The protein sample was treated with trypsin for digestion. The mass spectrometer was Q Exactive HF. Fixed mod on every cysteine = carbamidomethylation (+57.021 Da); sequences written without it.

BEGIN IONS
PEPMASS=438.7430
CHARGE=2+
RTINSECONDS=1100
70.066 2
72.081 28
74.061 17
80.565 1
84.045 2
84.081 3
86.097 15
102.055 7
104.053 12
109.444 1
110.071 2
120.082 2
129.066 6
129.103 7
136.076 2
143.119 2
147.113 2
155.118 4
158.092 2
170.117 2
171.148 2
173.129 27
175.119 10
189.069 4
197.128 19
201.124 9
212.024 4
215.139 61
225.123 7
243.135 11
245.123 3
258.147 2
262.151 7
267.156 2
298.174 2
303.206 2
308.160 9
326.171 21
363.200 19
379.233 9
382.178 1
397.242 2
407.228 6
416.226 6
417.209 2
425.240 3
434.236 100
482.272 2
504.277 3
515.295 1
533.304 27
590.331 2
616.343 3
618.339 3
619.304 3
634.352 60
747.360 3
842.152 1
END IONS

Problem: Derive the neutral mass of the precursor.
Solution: 875.471 Da, calculated as (m/z − 1.00728) × 2.

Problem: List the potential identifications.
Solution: EITVATSR
Est. probability: 0.99

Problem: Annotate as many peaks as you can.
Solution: 72.081 -> imm. V, 74.061 -> imm. T, 84.045 -> imm. E-H2O, 86.097 -> imm. L/I, 102.055 -> a1, 158.092 -> y1-NH3, 173.129 -> internal TV-CO, 175.119 -> y1, 201.124 -> internal TV, 215.139 -> a2, 225.123 -> b2-H2O, 243.135 -> b2, 245.123 -> y2-NH3, 262.151 -> y2, 267.156 -> y5²⁺, 326.171 -> b3-H2O, 363.200 -> y3, 416.226 -> y4-H2O, 417.209 -> y4-NH3, 425.240 -> b4-H2O, 434.236 -> y4, 515.295 -> y5-H2O, 533.304 -> y5, 616.343 -> y6-H2O, 634.352 -> y6

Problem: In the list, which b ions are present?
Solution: b2.

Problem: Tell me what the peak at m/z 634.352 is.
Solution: m/z: 634.352 | Ion: y6 | Description: the last 6 residues (TVATSR), charge 1+